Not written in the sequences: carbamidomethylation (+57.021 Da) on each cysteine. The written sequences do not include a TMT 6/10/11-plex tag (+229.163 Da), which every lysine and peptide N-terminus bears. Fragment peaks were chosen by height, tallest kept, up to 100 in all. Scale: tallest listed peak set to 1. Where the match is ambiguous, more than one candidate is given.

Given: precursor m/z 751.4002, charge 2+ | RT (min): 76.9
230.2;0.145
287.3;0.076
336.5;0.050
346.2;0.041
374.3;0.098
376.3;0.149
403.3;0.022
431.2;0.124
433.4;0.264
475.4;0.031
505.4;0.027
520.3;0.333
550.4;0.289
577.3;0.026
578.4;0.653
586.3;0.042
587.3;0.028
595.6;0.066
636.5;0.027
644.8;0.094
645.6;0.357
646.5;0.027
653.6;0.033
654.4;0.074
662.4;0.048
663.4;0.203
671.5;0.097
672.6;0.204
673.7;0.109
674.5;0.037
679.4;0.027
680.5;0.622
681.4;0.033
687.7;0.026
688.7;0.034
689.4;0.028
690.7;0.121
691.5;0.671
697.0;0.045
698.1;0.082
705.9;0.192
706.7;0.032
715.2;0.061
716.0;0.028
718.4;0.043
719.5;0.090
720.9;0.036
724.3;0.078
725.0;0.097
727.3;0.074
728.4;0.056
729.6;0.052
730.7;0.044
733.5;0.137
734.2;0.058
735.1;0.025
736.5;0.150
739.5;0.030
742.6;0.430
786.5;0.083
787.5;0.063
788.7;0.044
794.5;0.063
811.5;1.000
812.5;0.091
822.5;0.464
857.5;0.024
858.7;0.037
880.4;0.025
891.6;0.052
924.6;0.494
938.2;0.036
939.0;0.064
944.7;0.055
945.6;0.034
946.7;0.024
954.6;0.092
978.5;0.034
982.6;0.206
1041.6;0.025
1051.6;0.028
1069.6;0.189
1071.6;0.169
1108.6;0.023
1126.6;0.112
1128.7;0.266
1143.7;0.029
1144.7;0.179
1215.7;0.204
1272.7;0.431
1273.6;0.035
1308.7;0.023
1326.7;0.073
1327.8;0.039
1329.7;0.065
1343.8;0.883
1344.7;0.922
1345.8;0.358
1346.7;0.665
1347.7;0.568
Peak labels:
287.3,b1
346.2,a2
374.3,b2
376.3,y1
403.3,a3
431.2,b3
433.4,y2
520.3,y3
550.4,a4
578.4,b4
662.4,y4-H2O
663.4,y4-NH3 or a5
680.5,y4
681.4,y4+i
691.5,b5
742.6,precursor-H2O^2
811.5,y5
812.5,y5+i
822.5,b6
924.6,y6
954.6,a7
982.6,b7
1041.6,a8
1051.6,b8-H2O
1069.6,b8
1071.6,y7
1108.6,b9-H2O
1126.6,b9
1128.7,y8
1215.7,y9
Peptide matches:
* GSGFIMCSGK - almost certain, 99%
Elemental formula: C59[13C]8H110N14[15N]2O18S2
Calculated mass: 1500.7835 Da
Backbone bonds with an ion: 9 of 9
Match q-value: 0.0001
Species: Homo sapiens
Neutral mass: 1500.786 Da
Order taken from the database: none

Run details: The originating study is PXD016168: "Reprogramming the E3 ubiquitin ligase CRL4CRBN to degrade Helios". The sample under study is from Homo sapiens. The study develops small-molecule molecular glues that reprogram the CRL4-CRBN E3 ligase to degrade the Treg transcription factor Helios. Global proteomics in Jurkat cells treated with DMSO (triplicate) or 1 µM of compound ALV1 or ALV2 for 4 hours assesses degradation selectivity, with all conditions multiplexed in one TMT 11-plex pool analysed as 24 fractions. Experimental condition: run type: fraction series; strain: Jurkat; material: cells; health: T-cell acute lymphoblastic leukemia cell line; time: 4 hours; tmt channels: vehicle (DMSO) x3, ALV1 1 µM, ALV2 1 µM; fraction: 12. Protein digestion was performed with trypsin. The instrument was Orbitrap Fusion Lumos, and the fragmentation method was CID. Expect fragment mass errors of up to 0.5 m/z.